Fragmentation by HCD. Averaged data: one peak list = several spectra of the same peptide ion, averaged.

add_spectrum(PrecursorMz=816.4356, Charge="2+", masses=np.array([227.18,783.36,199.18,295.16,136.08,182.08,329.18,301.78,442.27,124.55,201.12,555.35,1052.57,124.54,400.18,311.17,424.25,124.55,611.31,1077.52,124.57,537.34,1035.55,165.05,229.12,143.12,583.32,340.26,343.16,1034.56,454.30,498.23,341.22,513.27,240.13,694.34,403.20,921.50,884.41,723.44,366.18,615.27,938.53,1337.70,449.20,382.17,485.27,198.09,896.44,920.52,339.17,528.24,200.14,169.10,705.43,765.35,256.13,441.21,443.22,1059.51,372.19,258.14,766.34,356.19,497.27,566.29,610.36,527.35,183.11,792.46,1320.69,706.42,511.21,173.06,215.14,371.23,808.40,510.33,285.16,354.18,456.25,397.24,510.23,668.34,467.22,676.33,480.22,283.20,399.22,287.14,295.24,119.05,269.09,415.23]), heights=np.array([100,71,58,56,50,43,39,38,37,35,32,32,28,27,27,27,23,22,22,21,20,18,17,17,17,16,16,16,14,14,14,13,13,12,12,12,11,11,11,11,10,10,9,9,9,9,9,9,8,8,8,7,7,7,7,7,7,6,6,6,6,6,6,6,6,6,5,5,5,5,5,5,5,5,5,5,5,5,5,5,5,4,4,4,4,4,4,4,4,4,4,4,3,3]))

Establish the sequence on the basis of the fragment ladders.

The precursor appears at m/z 816.4356 with charge 2+; its neutral mass is 1630.857 Da.

Here is the y series, read from the C-terminus and starting from water plus a proton (19.018):
y1 182.08: +163.06 = Y
y2 295.16: +113.08 = L/I
y4 467.22: +172.06 = perhaps D + G (order unknown)
y? 694.34: +227.12 = perhaps A + R, or L/I + N, or Q + V (order unknown)
y? 1077.52: +383.18 = an unread stretch
MH+ - last y ion: 554.34 = an unread stretch

Here is the b series, read from the N-terminus and starting from a proton (1.007):
b2 227.18: +226.17 = perhaps L/I + L/I
b3 340.26: +113.08 = L/I
b4 454.30: +114.04 = N
b5 555.35: +101.05 = T
b7 723.44: +168.09 = perhaps A + P (order unknown)
b9 938.53: +215.09 = perhaps N + T, or Q + S (order unknown)
b? 1052.57: +114.04 = perhaps N, or G + G
b? 1337.70: +285.13 = perhaps E + R, or V + W (order unknown)
From the final b ion to the full peptide (MH+, water subtracted): 276.15 = perhaps L/I + Y (order unknown)

Joining the ladders at b 1052.57 and y 467.22: 113.08 = L/I

Putting the steps together: [226.17 Da]LNT[168.09 Da][215.09 Da][114.04 Da]L[172.06 Da]LY. This is not a full sequence. L is written for L/I.

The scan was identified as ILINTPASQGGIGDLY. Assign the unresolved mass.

226.17 = IL (calculated 226.168)
168.09 = PA (calculated 168.090)
215.09 = SQ (calculated 215.091)
114.04 = GG (calculated 114.043)
172.06 = GD (calculated 172.048)
Total: 1630.857 Da calculated, 1630.857 Da from the precursor.

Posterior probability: 0.99
Peak identities:
| m/z | ion |
|---|---|
| 182.08 | y1 +Y |
| 295.16 | y2 +L |
| 467.22 | y4 +GD |
| 694.34 | y7 +GGI |
| 1077.52 | y11 |
| 227.18 | b2 +IL |
| 340.26 | b3 +I |
| 454.30 | b4 +N |
| 555.35 | b5 +T |
| 723.44 | b7 +PA |
| 938.53 | b9 +SQ |
| 1052.57 | b11 +GG |
| 1337.70 | b14 +IGD |
| 449.20 | y4-H2O |
| 676.33 | y7-H2O |
| 1059.51 | y11-H2O |
| 537.34 | b5-H2O |
| 705.43 | b7-H2O |
| 706.42 | b7-NH3 |
| 792.46 | b8-H2O |
| 920.52 | b9-H2O |
| 921.50 | b9-NH3 |
| 1034.56 | b11-H2O |
| 1035.55 | b11-NH3 |
| 1320.69 | b14-NH3 |
| 199.18 | a2 |
| 527.35 | a5 |
| 169.10 | int PA |
| 173.06 | int GD |
| 201.12 | int DL-CO |
| 229.12 | int DL |
| 256.13 | int PAS |
| 285.16 | int GGIG |
| 311.17 | int INT-H2O |
| 329.18 | int INT |
| 341.22 | int LIN |
| 343.16 | int GIGD |
| 356.19 | int QGGI |
| 399.22 | int IGDL |
| 441.21 | int PASQG |
| 442.27 | int LINT |
| 498.23 | int PASQGG |
| 136.08 | imm(Y) |